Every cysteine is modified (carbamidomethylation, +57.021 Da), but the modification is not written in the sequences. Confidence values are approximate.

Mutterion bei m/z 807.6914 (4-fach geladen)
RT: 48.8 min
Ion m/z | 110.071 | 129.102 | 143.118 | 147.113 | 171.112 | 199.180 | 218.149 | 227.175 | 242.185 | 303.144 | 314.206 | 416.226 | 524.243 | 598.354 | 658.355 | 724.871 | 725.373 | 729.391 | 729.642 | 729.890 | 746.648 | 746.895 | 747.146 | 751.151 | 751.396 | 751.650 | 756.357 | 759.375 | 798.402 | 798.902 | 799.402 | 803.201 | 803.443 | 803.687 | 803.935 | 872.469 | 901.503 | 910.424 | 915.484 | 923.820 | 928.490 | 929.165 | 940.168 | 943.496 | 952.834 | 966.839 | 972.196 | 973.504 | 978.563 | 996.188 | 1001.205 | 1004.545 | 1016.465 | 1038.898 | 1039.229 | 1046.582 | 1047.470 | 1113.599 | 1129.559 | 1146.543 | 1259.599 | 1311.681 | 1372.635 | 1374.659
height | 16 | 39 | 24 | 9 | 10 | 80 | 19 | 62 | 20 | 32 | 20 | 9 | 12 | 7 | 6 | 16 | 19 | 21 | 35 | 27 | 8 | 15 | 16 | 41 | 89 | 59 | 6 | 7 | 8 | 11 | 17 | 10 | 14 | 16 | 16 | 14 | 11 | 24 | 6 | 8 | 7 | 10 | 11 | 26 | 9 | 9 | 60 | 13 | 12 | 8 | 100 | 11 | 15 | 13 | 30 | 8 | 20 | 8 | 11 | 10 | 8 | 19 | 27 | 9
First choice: LLSPDSIRAQFGISKLKNIVHGASNAYEAK 90%
Chemical formula: C144H235N41O43; Calculated mass: 3226.7462 Da; Error: -3.0 ppm; Explained intensity: 65%; Order taken from the database: P4-D5, I7-I13, S14-L16, K17-I19, G22-E28
Marked peaks: 110.07 = immonium H, 129.10 = y1-H2O, 143.12 = internal GI-CO, 147.11 = y1, 171.11 = internal GI, 199.18 = a2, 218.15 = y2, 227.18 = b2, 242.19 = internal KL, 314.21 = b3, 524.24 = y10^2+, 729.39 = y27^4+, 729.64 = y27^4+ iso1, 729.89 = y27^4+ iso2, 751.15 = y28^4+, 751.40 = y14^2+, 803.20 = prec-H2O^4+, 803.44 = prec-NH3^4+, 803.69 = prec-NH3^4+ iso1, 803.94 = prec-NH3^4+ iso2, 872.47 = y24^3+, 901.50 = y25^3+, 910.42 = y9, 915.48 = y17^2+, 972.20 = y27^3+, 1001.21 = y28^3+, 1038.90 = y29^3+, 1039.23 = y29^3+ iso1, 1047.47 = y10, 1146.54 = y11

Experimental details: Origin (species): Homo sapiens. Protein cleavage by trypsin. The experiment used HCD for fragmentation.